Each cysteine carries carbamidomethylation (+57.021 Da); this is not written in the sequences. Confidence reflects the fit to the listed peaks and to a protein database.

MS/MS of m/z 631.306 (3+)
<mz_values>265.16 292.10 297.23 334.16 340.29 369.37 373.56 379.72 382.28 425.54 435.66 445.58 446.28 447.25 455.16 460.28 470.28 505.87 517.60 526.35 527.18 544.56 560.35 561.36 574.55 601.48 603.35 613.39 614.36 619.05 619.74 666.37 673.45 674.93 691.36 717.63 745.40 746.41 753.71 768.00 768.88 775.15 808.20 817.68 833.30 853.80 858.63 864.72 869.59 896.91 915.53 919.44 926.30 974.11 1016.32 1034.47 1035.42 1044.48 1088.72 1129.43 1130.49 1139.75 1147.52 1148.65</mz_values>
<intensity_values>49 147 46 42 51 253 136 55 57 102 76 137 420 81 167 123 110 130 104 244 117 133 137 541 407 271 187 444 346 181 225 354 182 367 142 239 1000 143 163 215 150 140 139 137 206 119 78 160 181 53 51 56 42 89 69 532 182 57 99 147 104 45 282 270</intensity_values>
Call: EEVDAFLDDIIADYQK[+8.0142] [almost certain, 99%]
Theoretical neutral mass: 1890.8978 Da | Intensity explained: 50% | Cleavages seen: 10 of 15 | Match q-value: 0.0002
Identified fragments: [(265.16, "y2-H2O"), (340.29, "b3-H2O"), (446.28, "y3"), (447.25, "y3 isotope"), (455.16, "b4-H2O"), (460.28, "b8 2+"), (517.60, "b9 2+"), (561.36, "y4"), (574.55, "b10 2+"), (601.48, "y10 2+"), (666.37, "b12 2+"), (674.93, "y11 2+"), (691.36, "b6"), (745.40, "y6"), (746.41, "y6 isotope"), (768.00, "y13 2+"), (817.68, "y14 2+"), (858.63, "y7"), (869.59, "b15 2+"), (919.44, "b8"), (1034.47, "b9"), (1035.42, "b9 isotope"), (1147.52, "b10")]

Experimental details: The sample was taken from Staphylococcus aureus subsp. aureus str. Newman. The sample: strain: Newman; material: cells; medium: chemically defined medium without methionine; treatment: methionine addition after methionine deprivation; dose: 10 mM methionine. Protein digestion was performed with trypsin. MS2 resolution: low (0.5 m/z tolerance).